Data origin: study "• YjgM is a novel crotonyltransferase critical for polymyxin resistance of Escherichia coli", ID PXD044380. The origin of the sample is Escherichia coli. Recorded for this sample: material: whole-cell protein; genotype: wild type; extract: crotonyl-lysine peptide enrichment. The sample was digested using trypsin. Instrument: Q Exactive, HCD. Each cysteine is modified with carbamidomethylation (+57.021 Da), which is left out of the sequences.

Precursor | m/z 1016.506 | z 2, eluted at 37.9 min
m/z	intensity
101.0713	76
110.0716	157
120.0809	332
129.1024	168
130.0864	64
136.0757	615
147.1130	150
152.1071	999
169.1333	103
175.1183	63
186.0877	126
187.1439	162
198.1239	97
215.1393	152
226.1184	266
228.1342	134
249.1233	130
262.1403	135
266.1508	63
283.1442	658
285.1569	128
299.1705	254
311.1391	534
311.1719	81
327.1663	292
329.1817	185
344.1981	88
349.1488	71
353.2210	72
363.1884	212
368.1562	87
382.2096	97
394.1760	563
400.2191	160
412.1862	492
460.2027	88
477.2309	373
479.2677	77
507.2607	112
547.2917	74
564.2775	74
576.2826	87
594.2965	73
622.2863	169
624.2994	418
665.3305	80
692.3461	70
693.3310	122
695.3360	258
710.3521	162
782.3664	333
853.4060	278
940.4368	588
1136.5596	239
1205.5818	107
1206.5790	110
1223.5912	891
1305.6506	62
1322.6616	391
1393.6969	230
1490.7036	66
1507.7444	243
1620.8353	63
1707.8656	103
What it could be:
- YFTLNAVSK[Crotonyl]SASAFNTDK - 0.99
Modified residues: crotonylation on K9; Chemical formula: C92H138N22O30; Share of listed intensity explained: 77%; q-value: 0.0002; Source protein: Glutamate--tRNA ligase (gltX, Q8XBN2); Protein positions: 285-302; Taxon: Escherichia coli; Precursor neutral mass: 2030.997 Da; Stretches of unproven order: Y1-F2
Explained peaks: [(147.1130, "y1"), (262.1403, "y2"), (363.1884, "y3"), (477.2309, "y4"), (624.2994, "y5"), (695.3360, "y6"), (782.3664, "y7"), (853.4060, "y8"), (940.4368, "y9"), (1136.5596, "y10"), (1223.5912, "y11"), (1322.6616, "y12"), (1393.6969, "y13"), (1507.7444, "y14"), (1620.8353, "y15"), (311.1391, "b2"), (412.1862, "b3"), (710.3521, "b6"), (129.1024, "y1-H2O"), (130.0864, "y1-NH3"), (460.2027, "y4-NH3"), (1205.5818, "y11-H2O"), (1490.7036, "y14-NH3"), (394.1760, "b3-H2O"), (507.2607, "b4-H2O"), (622.2863, "b5-NH3"), (692.3461, "b6-H2O"), (693.3310, "b6-NH3"), (283.1442, "a2"), (186.0877, "int. NA"), (187.1439, "int. TL-CO"), (215.1393, "int. TL"), (228.1342, "int. LN"), (249.1233, "int. FT"), (285.1569, "int. NAV"), (299.1705, "int. LNA"), (311.1719, "int. TLN-H2O"), (329.1817, "int. TLN"), (400.2191, "int. TLNA"), (120.0809, "Imm-F"), (136.0757, "Imm-Y"), (1206.5790, "y11-H2O iso1")]